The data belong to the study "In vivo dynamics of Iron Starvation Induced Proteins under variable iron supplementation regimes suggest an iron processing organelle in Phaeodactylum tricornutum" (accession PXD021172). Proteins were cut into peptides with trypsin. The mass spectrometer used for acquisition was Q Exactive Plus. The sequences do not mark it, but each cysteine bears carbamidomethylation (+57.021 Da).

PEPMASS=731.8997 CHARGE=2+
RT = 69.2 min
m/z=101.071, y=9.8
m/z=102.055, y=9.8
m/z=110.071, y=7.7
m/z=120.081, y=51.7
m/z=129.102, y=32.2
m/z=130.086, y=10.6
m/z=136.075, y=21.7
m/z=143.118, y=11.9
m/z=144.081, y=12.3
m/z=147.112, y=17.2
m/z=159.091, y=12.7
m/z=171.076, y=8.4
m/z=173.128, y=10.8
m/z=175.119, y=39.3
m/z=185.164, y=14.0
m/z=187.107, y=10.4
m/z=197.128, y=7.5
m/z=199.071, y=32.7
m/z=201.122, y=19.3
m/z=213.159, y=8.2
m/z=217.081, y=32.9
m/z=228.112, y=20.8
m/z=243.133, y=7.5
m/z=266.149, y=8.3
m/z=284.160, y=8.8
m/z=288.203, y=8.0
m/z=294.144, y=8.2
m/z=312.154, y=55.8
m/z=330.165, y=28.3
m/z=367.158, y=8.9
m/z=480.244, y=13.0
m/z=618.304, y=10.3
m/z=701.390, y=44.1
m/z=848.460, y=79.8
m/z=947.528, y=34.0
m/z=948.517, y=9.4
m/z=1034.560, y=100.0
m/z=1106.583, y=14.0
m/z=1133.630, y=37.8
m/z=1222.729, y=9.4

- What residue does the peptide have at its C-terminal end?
  Arginine, written R.

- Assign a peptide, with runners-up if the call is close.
  1) ESIVSVFGNELIR | 0.99

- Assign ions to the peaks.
  175.119 = y1; 288.203 = y2; 701.390 = y6; 848.460 = y7; 947.528 = y8; 1034.560 = y9; 1133.630 = y10; 217.081 = b2; 330.165 = b3; 199.071 = b2-H2O; 312.154 = b3-H2O; 102.055 = a1; 173.128 = internal-SI-CO; 185.164 = internal-IV-CO; 187.107 = internal-VS; 201.122 = internal-SI; 213.159 = internal-IV; 243.133 = internal-EL; 120.081 = imm. F

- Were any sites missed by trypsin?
  No missed sites.